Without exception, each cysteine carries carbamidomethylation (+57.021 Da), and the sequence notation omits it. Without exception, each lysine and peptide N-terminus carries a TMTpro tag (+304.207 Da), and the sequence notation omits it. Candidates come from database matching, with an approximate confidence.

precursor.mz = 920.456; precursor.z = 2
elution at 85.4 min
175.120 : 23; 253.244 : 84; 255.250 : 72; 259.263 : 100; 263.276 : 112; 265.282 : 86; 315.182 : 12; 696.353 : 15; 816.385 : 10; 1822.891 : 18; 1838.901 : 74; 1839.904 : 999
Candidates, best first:
* EFDQLSPEESQAR: 0.90
Calculated mass: 1838.8971 Da
Intensity explained: 65%
Backbone bonds with an ion: 3 of 12
Measured neutral mass: 1838.897 Da
Order not fixed by the main ion series: E1-D3, Q4-S6, P7-A12
Peak identities:
175.120 : 23 [y1]; 253.244 : 84 [n/a]; 255.250 : 72 [n/a]; 259.263 : 100 [n/a]; 263.276 : 112 [n/a]; 265.282 : 86 [n/a]; 315.182 : 12 [n/a]; 696.353 : 15 [b3]; 816.385 : 10 [y7]; 1822.891 : 18 [n/a]; 1838.901 : 74 [n/a]; 1839.904 : 999 [p]

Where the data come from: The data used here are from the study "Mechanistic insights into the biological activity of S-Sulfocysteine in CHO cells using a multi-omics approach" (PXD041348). Sample origin: Cricetulus griseus. Sample details: run type: fraction series; strain: CHO-K1 GS; material: cells; extract: tryptic peptides, high pH reversed-phase fraction; fraction: fraction 1. The digesting enzyme was trypsin. Instrument for these spectra: timsTOF Pro.